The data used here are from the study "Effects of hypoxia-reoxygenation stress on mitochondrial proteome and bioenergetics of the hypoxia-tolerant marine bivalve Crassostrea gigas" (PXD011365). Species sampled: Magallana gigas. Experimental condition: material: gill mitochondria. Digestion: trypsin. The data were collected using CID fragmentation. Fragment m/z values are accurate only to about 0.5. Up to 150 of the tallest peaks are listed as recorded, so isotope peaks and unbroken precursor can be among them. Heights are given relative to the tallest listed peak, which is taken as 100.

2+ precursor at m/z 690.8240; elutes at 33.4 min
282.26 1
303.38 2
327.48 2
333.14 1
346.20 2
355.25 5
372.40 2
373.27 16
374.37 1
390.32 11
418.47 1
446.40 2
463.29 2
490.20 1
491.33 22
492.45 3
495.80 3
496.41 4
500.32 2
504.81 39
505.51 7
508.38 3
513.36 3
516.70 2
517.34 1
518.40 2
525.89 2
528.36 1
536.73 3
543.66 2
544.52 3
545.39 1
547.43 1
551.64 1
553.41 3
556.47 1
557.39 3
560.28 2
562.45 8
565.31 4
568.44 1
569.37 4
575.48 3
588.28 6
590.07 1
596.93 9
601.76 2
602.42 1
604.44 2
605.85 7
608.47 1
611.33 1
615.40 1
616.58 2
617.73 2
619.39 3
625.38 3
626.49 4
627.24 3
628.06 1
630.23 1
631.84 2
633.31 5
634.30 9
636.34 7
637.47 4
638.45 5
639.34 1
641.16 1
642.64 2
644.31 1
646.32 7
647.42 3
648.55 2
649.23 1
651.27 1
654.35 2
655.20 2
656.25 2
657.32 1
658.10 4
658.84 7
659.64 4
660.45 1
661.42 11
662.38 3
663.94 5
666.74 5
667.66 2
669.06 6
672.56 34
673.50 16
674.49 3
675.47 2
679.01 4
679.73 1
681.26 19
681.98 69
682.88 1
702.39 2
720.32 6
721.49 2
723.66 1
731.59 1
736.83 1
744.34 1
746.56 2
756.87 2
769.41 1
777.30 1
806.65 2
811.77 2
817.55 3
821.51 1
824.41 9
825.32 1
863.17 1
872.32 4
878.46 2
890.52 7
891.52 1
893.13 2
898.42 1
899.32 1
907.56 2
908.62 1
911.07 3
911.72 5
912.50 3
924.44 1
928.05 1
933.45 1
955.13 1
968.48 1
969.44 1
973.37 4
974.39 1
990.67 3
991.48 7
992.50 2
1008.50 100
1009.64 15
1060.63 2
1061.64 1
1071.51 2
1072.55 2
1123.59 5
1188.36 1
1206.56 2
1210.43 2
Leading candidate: LGSDPSM[Dioxidation]GLTSQR
Confidence: very likely
Molecular formula: C54H93N17O23S | Calculated mass: 1379.6351 Da | Mass error: -1.2 ppm | Share of listed intensity explained: 51% | Cleavages seen: 8 of 12 | Neutral mass: 1379.633 Da | Residues whose order the peaks leave open: P5-S6, G8-L9, S11-R13
Annotation: 355.25 b4-H2O, 373.27 b4, 374.37 b4 13C, 390.32 y3, 491.33 y4, 492.45 y4 13C, 504.81 y9++, 557.39 b6, 562.45 y10++, 596.93 y11-H2O++, 605.85 y11++, 634.30 y12++, 661.42 y6, 662.38 y6 13C, 681.98 precursor-H2O++, 702.39 b7-H2O, 720.32 b7, 721.49 b7 13C, 824.41 y7, 825.32 y7 13C, 890.52 b9, 891.52 b9 13C, 1008.50 y9, 1009.64 y9 13C, 1123.59 y10